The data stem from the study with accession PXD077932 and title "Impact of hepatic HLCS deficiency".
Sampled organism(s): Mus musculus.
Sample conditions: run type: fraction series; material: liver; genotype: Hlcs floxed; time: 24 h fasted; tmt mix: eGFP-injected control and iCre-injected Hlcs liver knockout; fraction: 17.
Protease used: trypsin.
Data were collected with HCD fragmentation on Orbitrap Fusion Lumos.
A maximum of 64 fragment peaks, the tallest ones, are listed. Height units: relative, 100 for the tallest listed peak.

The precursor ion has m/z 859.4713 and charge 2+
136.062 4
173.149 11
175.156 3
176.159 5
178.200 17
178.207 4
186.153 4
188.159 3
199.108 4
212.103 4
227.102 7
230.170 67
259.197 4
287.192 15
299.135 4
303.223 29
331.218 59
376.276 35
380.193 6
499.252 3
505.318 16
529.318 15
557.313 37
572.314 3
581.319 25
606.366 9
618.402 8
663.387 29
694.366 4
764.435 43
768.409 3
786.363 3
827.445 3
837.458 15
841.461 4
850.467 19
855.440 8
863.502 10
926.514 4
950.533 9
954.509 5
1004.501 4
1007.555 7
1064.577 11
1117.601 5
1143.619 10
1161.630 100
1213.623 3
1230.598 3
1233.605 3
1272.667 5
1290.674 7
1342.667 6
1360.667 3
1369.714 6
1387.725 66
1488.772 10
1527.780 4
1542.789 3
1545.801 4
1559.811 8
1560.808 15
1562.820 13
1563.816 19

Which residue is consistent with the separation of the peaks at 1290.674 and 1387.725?
The match is proline (P): gap 97.051, residue mass 97.053.

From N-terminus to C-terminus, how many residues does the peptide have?
Residue count: 13.

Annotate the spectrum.
- y1 +K[TMT6plex], 376.28
- y2 +E, 505.32
- y3 +T, 606.37
- y4 +G, 663.39
- y5 +T, 764.44
- y6 +V, 863.50
- y7 +S, 950.53
- y8 +G, 1007.56
- y9 +G, 1064.58
- y10 +P, 1161.63
- y10++, 581.32
- y11 +E, 1290.67
- y12 +P, 1387.73
- y12++, 694.37
- b1 +[TMT6plex]-T, 331.22
- b3 +PE, 557.31
- b6 +PGG, 768.41
- b7 +S, 855.44
- b8 +V, 954.51
- b11 +TGT, 1213.62
- b12 +E, 1342.67
- y10-H2O, 1143.62
- y10-H2O++, 572.31
- y11-H2O, 1272.67
- y12-H2O, 1369.71
- a1, 303.22
- a3, 529.32
- a7, 827.45
- a8, 926.51
- precursor-H2O++, 850.47
- internal-PE-CO, 199.11
- internal-PGG, 212.10
- internal-PE, 227.10
- internal-PGGS, 299.14
- internal-PGGSVT, 499.25
- whole tag, 230.17

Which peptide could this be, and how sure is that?
* [TMT6plex]-TPEPGGSVTGTEK[TMT6plex] (almost certain, 99%)

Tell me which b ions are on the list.
b1, b3, b6, b7, b8, b11 and b12.

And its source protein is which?
Protein FAM210B, mitochondrial (Fam210b, Q9D8B6), residues 67 to 79.